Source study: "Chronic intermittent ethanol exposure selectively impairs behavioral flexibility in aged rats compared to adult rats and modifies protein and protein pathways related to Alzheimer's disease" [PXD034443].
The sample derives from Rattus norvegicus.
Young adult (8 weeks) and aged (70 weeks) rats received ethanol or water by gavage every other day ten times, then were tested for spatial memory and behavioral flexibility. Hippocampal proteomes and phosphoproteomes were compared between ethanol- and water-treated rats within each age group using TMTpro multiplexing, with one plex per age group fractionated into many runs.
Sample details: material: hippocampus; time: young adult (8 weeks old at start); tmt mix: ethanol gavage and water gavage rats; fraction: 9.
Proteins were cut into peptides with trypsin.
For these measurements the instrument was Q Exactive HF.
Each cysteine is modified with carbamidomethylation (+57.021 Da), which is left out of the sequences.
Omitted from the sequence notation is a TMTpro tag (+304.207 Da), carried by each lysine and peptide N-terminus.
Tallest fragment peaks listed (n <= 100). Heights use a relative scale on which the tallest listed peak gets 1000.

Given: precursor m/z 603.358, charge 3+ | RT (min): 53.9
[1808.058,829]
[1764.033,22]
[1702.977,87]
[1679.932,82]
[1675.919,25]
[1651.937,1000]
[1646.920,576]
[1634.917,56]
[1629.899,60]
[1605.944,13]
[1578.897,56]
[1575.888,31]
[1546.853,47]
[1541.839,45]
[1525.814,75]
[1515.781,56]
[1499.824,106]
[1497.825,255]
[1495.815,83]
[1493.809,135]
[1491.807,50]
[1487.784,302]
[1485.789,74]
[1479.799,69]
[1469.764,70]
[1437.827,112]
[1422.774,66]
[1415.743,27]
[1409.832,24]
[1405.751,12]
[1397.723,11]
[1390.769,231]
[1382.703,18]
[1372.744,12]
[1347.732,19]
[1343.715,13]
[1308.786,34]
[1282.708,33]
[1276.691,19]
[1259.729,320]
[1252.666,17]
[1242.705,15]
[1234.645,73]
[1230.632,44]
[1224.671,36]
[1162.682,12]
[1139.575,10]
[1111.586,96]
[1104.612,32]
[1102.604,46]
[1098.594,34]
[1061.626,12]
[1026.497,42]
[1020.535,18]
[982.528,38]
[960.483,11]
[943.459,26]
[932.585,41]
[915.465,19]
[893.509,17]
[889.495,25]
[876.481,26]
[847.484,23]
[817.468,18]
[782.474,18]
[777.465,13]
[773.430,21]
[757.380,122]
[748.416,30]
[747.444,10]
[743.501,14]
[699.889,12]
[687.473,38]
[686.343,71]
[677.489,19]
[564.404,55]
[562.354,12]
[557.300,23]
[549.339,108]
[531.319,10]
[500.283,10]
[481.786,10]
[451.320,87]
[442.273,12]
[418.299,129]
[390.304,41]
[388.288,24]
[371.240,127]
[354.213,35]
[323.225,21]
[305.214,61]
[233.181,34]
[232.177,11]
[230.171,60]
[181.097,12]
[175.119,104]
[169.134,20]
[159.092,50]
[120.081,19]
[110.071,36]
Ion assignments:
175.12,y(1) +R
371.24,y(3) +PV
500.28,y(4) +E
932.59,y(5) +K
1061.63,y(6) +E
531.32,y(6)++
1162.68,y(7) +T
1259.73,y(8) +P
1390.77,y(9) +M
418.30,b(1) +I
549.34,b(2) +M
747.44,b(4) +PT
876.48,b(5) +E
1308.79,b(6) +K
1437.83,b(7) +E
354.21,y(3)-NH3
1242.71,y(8)-NH3
390.30,a(1)
1409.83,a(7)
1808.06,parent
305.21,intact tag
Sequences that fit:
  IMPTEKEPVR (prob. 99%)
Share of listed intensity explained: 31%
Backbone bonds with an ion: 8 of 9
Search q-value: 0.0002
Protein: Sodium-coupled neutral amino acid transporter 3 (Slc38a3, Q9JHZ9)
Protein's organism: Rattus norvegicus
Neutral mass: 1807.052 Da